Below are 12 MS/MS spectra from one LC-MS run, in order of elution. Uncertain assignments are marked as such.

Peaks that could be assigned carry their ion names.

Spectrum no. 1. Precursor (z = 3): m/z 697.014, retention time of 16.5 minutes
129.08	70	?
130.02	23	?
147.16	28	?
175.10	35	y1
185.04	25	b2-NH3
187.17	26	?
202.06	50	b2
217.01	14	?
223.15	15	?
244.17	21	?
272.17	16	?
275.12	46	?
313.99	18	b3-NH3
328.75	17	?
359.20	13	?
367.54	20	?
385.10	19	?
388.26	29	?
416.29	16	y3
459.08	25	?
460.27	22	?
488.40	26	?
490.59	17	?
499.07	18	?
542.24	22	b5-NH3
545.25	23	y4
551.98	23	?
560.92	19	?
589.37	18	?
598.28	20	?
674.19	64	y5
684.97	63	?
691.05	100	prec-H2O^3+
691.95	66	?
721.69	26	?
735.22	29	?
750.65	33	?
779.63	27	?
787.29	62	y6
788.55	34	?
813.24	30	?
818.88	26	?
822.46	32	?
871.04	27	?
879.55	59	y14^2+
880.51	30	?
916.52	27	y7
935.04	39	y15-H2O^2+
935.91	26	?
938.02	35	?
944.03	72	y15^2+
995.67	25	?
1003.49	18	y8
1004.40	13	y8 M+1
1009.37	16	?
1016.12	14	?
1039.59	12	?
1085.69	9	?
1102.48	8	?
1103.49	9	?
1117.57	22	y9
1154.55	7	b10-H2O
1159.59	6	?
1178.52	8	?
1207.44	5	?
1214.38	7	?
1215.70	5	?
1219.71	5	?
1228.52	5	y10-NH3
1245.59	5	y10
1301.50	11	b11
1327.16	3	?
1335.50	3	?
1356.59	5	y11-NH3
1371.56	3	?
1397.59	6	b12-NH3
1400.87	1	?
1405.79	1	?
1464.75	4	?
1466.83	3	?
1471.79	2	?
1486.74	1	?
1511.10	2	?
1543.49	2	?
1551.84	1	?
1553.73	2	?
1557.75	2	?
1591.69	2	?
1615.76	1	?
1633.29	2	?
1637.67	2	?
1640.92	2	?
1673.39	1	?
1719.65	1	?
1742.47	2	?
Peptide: SNEDLRQQNSELEEKLR as its M+1 isotope [99%]

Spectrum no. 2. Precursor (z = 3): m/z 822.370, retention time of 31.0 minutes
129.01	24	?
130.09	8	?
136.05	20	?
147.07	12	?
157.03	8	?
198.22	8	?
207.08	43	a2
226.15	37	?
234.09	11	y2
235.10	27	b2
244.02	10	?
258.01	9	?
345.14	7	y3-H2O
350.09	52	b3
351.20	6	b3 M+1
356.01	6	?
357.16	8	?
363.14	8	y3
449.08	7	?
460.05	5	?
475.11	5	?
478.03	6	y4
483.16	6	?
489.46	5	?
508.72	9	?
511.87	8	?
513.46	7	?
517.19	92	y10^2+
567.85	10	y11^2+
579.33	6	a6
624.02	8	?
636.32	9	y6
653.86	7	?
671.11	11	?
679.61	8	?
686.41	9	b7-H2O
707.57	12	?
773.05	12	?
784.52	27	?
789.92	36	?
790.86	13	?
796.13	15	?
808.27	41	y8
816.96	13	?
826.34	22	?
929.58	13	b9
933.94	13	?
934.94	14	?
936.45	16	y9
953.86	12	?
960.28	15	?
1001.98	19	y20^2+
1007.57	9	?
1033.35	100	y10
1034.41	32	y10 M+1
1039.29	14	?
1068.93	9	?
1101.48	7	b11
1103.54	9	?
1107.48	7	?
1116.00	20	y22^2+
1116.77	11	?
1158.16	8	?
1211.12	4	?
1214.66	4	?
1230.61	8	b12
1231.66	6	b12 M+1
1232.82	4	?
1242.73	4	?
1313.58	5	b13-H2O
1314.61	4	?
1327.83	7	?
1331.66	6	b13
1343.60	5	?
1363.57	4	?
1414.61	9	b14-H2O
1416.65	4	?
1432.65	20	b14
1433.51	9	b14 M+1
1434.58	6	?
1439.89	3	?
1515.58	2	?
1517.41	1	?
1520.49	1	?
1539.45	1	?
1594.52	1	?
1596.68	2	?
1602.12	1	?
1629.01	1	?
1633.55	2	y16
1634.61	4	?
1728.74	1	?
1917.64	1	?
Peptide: SFDLGSPKPGDETTPQGDSADEKS [99%]

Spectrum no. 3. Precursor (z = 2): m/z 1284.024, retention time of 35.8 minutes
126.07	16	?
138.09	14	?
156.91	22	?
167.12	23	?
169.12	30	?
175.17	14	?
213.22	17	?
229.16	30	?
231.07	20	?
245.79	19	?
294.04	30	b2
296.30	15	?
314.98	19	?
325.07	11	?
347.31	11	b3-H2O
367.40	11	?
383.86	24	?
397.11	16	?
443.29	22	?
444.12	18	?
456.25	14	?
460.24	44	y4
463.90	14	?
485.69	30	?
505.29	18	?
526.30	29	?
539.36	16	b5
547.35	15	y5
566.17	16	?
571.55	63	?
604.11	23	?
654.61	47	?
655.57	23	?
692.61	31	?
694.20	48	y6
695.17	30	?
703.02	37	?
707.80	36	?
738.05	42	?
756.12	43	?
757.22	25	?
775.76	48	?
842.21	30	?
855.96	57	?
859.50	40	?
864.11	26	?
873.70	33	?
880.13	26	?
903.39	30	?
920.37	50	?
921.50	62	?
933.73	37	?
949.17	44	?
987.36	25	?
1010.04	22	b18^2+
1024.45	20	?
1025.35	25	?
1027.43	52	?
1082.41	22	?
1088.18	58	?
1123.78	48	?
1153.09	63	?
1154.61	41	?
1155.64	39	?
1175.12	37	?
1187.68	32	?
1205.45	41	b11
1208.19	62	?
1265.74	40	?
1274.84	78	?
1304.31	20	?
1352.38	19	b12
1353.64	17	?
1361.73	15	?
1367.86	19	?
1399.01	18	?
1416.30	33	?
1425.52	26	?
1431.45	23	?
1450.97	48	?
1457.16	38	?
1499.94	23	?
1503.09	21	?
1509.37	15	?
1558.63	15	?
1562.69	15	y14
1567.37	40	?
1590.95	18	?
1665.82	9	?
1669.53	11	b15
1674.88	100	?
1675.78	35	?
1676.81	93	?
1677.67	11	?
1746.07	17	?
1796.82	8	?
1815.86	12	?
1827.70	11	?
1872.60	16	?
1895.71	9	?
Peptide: RHASSSDDFSDFSDDSDFSPSEK as its M+2 isotope [85%]; anything else [15%]

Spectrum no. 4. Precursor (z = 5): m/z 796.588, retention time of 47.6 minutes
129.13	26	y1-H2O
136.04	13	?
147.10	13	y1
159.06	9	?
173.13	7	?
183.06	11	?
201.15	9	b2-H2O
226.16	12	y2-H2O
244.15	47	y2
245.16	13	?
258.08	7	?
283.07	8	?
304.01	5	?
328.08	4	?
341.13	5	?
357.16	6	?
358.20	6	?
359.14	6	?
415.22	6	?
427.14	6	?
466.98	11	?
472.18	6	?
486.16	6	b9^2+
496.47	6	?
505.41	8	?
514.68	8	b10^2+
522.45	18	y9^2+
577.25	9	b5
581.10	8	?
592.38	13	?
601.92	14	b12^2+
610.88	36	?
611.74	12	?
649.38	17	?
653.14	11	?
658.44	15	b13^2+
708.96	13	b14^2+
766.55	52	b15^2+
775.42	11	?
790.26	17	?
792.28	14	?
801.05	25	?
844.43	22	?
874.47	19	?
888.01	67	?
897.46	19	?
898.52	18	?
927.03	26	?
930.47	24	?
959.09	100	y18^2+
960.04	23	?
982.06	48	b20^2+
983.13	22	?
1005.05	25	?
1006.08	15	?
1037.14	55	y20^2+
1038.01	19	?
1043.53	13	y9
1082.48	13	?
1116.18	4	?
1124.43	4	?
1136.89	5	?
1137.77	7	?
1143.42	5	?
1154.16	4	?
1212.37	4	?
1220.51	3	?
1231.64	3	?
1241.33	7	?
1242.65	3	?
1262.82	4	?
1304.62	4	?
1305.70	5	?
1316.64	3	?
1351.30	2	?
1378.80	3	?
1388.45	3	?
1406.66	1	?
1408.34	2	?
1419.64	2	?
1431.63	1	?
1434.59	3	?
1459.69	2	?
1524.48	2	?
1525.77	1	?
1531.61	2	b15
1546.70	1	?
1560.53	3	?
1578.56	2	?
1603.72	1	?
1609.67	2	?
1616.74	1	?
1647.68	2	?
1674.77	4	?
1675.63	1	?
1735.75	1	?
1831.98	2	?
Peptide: AFRSDSHGLGSSLTDSSSLGVGASCRPSSQPIM[Oxidation]SQNLPK as its M+1 isotope [98%]

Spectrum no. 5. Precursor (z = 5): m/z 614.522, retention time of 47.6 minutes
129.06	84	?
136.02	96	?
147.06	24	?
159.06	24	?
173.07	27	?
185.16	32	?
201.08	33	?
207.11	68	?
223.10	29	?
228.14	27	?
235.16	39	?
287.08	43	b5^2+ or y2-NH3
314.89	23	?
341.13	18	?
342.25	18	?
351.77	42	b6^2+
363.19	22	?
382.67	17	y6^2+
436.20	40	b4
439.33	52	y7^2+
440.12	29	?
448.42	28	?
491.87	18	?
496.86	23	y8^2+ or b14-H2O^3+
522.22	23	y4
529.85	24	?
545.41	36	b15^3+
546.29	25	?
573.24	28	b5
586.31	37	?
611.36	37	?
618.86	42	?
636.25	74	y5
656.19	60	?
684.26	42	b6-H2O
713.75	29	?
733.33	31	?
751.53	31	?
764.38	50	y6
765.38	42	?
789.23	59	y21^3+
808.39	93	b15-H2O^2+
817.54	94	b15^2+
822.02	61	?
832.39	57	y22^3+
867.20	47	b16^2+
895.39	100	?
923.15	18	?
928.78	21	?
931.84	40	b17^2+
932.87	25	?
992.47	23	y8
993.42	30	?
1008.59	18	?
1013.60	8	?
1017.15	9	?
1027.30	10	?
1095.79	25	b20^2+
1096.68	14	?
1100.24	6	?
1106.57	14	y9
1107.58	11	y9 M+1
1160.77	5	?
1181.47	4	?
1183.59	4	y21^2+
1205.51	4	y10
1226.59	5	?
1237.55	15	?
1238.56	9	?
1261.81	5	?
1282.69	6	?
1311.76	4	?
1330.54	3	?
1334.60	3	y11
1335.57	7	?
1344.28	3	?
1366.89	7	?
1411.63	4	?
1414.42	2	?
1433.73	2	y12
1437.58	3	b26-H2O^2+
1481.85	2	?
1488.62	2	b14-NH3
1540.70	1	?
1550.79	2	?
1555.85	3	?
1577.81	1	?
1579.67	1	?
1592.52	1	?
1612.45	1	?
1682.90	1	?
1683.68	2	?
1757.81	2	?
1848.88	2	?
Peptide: HGLQHEGIFRVSGSQVEVNDIKNAFER as its M+2 isotope [85%]; anything else [15%]

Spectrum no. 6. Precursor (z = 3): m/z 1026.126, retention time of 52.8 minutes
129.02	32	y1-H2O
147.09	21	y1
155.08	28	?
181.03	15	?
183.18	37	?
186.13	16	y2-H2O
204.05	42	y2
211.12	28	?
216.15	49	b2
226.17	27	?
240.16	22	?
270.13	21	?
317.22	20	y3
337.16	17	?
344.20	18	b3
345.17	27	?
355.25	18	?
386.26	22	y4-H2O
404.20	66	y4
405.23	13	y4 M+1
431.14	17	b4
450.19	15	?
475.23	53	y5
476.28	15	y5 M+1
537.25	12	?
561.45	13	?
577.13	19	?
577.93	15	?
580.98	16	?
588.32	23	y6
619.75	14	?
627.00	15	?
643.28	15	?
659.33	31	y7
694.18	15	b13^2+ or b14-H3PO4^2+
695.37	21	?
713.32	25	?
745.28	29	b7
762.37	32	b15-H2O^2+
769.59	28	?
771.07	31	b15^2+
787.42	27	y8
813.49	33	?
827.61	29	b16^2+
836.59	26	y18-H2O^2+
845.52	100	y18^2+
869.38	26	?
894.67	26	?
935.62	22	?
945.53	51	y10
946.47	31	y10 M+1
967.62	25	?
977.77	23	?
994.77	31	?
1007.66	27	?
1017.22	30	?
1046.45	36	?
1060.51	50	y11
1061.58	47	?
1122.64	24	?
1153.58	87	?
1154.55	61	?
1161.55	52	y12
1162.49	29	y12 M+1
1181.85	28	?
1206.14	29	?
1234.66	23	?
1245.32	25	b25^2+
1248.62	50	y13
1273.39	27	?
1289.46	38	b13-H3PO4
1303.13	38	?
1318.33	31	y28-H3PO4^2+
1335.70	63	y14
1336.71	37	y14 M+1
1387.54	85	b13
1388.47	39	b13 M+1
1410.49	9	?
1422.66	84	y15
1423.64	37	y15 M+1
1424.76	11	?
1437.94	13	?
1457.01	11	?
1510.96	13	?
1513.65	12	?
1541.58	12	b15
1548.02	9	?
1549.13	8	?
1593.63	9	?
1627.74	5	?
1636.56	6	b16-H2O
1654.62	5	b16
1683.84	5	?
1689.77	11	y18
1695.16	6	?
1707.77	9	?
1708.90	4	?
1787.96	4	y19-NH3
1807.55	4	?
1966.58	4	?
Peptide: SQQSSARTSGS[Phospho]DDPGLSSSTDSAQALASLGK [40%]; SQQSSARTS[Phospho]GSDDPGLSSSTDSAQALASLGK [30%]; SQQSSART[Phospho]SGSDDPGLSSSTDSAQALASLGK [15%]; SQQSS[Phospho]ARTSGSDDPGLSSSTDSAQALASLGK [10%]

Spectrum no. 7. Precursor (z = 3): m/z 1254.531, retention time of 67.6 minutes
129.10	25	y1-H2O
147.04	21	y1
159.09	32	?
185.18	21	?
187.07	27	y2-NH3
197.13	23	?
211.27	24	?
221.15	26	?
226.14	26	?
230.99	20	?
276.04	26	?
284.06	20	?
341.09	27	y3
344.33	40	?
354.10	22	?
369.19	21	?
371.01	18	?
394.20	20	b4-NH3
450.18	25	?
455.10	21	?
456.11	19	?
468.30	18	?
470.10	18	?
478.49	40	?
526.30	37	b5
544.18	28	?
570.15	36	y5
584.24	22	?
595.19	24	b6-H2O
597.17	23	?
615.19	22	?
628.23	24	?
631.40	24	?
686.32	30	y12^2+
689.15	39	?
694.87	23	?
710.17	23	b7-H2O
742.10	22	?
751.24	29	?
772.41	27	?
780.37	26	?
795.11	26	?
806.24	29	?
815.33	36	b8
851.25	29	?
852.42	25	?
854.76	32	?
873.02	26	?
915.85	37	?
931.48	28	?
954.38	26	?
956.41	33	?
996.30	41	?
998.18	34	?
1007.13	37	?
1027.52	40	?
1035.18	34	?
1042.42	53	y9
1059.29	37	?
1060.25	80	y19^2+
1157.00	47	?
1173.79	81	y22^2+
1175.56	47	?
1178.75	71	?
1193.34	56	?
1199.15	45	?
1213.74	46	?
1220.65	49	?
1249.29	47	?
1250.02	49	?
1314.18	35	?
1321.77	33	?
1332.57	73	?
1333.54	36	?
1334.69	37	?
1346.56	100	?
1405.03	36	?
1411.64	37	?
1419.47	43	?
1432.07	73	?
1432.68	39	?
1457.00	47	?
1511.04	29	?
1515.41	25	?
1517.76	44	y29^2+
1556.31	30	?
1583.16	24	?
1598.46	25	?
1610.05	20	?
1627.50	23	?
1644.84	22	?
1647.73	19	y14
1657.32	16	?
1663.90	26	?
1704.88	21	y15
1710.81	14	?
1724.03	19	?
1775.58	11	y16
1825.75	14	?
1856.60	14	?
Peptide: GPQQDSDSDDGEALGGNPM[Oxidation]VAGFQ[Deamidated]DDVDIEDQTHGK [40%]; GPQQDSDSDDGEALGGNPM[Oxidation]VAGFQDDVDIEDQTHGK as its M+1 isotope [30%]; GPQQDSDSDDGEALGGNPM[Oxidation]VAGFQDDVDIEDQ[Deamidated]THGK [10%]; anything else [20%]

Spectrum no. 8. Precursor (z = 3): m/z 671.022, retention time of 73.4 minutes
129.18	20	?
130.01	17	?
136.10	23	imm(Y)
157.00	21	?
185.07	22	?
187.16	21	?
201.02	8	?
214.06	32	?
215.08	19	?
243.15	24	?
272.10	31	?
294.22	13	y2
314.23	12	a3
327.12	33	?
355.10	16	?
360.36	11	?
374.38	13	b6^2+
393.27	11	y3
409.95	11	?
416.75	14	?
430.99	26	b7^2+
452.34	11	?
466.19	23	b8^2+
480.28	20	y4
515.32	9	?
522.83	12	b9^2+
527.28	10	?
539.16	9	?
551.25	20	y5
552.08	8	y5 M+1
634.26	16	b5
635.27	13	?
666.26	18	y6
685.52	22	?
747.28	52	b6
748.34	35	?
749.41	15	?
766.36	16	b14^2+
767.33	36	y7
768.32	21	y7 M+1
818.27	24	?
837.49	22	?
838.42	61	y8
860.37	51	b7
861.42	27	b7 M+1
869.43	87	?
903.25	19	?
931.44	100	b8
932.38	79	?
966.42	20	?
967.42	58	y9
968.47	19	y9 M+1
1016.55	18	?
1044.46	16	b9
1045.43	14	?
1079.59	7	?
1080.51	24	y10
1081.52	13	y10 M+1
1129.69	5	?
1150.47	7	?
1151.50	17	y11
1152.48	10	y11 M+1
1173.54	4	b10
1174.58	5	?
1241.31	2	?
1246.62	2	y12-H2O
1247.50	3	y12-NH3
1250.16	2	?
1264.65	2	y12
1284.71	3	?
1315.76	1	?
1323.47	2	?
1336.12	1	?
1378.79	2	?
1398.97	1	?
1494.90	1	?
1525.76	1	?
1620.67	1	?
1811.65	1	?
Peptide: ARNEYLLALEATN[Deamidated]ASVFK [98%]

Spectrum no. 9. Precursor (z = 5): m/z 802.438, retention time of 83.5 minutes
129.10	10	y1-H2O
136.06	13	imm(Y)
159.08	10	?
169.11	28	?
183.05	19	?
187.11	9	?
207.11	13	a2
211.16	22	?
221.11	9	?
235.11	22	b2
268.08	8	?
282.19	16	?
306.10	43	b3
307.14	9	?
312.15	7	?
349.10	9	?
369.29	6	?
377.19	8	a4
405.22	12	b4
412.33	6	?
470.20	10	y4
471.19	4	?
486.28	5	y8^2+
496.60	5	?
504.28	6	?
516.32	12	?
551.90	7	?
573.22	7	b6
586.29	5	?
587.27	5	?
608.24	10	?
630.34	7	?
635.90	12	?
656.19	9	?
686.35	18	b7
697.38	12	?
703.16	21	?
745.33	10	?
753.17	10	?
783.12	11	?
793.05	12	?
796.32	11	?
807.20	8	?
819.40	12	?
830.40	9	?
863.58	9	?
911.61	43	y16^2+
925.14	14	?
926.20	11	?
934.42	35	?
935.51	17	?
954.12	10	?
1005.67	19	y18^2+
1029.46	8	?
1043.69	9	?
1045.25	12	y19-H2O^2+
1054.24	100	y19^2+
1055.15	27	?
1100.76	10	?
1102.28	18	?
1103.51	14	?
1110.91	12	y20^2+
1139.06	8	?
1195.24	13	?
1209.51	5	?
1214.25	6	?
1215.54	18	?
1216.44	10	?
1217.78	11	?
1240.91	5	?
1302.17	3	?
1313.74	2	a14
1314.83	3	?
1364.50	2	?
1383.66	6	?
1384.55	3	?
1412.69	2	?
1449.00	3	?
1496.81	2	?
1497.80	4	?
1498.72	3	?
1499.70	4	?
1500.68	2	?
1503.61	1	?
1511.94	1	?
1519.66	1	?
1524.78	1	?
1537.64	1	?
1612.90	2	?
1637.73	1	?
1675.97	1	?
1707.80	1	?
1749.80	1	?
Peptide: SFAVPAIPPPGPPLYDPALPSTPLLSQQALNHHIHSVK as its M+1 isotope [50%]; SFAVPAIPPPGPPLYDPALPSTPLLSQ[Deamidated]QALNHHIHSVK [15%]; SFAVPAIPPPGPPLYDPALPSTPLLSQQ[Deamidated]ALNHHIHSVK [15%]; SFAVPAIPPPGPPLYDPALPSTPLLSQQALN[Deamidated]HHIHSVK [5%]

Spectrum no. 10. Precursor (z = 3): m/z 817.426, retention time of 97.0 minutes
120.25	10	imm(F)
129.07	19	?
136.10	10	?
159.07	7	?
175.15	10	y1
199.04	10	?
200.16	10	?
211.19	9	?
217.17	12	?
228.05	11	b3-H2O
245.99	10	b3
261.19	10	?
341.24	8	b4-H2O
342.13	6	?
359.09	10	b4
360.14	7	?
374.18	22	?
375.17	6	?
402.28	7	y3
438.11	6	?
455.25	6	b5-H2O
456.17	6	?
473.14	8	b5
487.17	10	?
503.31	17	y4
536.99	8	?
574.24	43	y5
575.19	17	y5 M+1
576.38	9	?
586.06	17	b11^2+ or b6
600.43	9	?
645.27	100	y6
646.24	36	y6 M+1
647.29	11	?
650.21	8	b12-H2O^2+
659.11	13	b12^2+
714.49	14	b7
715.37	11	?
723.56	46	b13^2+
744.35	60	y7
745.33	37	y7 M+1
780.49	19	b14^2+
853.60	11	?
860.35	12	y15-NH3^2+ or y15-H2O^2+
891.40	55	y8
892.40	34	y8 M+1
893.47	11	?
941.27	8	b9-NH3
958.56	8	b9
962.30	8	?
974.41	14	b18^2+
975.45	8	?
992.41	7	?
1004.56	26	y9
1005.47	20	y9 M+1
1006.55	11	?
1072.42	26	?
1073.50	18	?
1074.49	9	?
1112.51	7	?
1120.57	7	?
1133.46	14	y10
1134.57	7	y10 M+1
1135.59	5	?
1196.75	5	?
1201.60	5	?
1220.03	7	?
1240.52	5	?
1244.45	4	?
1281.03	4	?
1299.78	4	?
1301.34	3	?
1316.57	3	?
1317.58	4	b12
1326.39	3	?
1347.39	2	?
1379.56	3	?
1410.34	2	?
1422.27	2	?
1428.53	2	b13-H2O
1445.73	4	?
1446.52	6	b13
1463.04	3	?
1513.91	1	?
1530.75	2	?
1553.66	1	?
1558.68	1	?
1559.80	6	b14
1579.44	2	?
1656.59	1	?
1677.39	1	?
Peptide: SGTLNLKQ[Deamidated]DDPFELFVAATNIR [85%]; anything else [15%]

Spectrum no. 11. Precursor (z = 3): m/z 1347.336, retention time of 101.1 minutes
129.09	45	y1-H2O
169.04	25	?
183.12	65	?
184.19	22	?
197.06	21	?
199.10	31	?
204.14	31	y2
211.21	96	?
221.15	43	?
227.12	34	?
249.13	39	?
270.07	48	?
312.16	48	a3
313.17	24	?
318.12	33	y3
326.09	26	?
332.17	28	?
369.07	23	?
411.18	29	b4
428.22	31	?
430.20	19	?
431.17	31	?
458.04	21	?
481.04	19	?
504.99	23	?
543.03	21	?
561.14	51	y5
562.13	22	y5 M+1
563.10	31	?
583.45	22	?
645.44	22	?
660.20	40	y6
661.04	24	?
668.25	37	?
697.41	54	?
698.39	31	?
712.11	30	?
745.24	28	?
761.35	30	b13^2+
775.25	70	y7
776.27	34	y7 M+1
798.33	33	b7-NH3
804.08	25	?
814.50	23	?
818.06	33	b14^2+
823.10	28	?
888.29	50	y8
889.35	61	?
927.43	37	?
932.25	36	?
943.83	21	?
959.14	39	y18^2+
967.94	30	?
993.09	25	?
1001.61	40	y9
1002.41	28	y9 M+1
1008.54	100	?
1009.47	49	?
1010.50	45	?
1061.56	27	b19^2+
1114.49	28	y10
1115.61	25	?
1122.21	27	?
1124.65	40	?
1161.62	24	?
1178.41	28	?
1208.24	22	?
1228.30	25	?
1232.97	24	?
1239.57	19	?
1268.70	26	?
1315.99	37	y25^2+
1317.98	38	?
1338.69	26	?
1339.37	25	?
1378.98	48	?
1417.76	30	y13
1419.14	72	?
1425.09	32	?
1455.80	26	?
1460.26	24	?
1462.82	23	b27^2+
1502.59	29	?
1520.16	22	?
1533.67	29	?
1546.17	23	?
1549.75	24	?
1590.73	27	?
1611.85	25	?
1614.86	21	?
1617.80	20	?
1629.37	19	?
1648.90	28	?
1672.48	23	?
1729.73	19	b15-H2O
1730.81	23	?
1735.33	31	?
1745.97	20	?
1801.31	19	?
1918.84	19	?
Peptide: QNPAQYLAQHEQLLLDASTTSPVDSSELLLDVNENGK as its M+2 isotope [70%]; Q[Deamidated]NPAQYLAQHEQLLLDASTTSPVDSSELLLDVNENGK as its M+1 isotope [15%]

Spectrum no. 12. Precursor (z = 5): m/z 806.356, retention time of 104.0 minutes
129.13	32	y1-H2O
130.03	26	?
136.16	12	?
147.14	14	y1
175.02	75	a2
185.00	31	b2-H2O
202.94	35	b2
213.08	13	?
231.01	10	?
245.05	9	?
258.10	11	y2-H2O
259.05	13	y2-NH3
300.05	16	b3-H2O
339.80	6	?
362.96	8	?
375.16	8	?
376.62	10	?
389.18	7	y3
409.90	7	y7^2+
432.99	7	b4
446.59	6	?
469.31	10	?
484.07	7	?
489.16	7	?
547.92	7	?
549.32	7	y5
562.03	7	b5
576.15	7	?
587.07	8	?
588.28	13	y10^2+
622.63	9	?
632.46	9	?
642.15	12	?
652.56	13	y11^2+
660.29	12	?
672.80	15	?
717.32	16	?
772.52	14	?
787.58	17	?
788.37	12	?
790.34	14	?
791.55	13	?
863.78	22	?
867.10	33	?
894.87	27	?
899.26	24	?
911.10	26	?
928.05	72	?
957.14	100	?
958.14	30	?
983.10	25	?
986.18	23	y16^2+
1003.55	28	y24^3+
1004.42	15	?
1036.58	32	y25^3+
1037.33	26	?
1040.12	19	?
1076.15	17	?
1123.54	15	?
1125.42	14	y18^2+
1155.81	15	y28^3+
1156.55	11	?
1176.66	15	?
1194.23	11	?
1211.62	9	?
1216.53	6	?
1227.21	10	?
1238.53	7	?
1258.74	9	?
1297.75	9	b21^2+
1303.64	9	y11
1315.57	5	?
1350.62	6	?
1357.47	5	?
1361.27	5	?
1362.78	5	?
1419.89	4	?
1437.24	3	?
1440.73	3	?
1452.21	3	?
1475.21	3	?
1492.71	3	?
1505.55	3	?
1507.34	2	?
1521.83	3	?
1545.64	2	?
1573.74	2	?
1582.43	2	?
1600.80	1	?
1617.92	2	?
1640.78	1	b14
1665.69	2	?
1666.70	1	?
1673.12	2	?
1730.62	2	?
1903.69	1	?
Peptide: DSDDEEEVVHVDRDHFMDEFFEQVEEIRGCIEK as its M+2 isotope [99%]

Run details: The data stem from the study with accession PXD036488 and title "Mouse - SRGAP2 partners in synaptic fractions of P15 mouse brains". The sample material stems from Mus musculus. The proteins had been digested by trypsin. Instrument: Orbitrap Fusion; fragmentation: HCD. Fragment tolerance: 0.5 m/z.